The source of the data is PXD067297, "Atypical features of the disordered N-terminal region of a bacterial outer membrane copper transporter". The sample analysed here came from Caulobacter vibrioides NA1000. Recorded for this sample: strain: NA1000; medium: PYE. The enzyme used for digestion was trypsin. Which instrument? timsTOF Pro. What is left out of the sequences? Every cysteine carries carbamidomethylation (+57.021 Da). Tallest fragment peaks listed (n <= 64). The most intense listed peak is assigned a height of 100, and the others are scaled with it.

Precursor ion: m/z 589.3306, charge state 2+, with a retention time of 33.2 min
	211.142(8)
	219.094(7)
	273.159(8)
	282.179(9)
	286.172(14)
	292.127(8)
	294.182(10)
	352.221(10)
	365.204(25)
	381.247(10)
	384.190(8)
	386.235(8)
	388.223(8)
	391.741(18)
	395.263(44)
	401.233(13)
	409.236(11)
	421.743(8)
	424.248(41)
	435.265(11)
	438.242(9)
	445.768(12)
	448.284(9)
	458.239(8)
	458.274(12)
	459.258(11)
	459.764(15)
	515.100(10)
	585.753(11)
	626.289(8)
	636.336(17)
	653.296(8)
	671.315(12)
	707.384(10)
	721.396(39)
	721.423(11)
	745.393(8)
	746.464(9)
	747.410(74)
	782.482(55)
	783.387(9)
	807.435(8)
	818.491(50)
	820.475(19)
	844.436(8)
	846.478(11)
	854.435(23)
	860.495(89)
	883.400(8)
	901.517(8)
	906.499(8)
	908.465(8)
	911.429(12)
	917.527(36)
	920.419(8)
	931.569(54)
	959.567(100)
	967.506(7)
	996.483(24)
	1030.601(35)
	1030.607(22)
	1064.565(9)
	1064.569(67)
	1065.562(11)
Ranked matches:
#1 LPLAIHTNVAE, 0.99
Molecular formula: C53H88N14O16
Calculated monoisotopic mass: 1176.6503 Da
Mass error: -3.1 ppm
Share of listed intensity explained: 37%
Backbone bonds with an ion: 8 of 10
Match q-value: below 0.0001
Protein: Nucleotidyltransferase-like domain-containing protein (CCNA_00992, A0A0H3C579)
Protein's organism: Caulobacter vibrioides
Neutral mass: 1176.647 Da
Termini: one end was not made by the enzyme
Residues whose order the peaks leave open: I5-T7
Peak annotations: 959.567 [b9], 860.495 [b8], 1064.569 [y10], 931.569 [a9], 395.263 [b4], 854.435 [y8], 1030.607 [b10], 783.387 [y7], 282.179 [internal PLA], 746.464 [b7], 653.296 [y6-NH3], 421.743 [b8-H2O 2+], 211.142 [b2], 967.506 [y9], 219.094 [y2]